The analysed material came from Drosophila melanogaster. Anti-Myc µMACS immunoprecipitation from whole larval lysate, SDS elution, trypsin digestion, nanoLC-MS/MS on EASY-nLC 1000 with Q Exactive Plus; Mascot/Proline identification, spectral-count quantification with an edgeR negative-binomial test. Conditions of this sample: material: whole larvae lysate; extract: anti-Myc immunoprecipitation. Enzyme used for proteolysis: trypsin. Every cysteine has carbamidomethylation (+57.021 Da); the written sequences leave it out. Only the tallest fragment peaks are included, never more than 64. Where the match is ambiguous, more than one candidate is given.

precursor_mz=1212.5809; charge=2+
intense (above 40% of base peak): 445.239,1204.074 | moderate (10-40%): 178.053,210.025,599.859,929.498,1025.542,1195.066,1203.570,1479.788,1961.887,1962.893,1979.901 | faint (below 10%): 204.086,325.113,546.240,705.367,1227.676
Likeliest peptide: QQEISEDDHDGIKIEELPNSK (0.60); else something else (0.40)
Observed mass: 2423.147 Da
Assigned peaks:
  445.24 y4
  929.50 y8
  1227.68 y11
  1479.79 y13
  1979.90 b17
  1961.89 b17-18
  1962.89 b17-17
  1203.57 parent-18^2+
  1204.07 parent-17^2+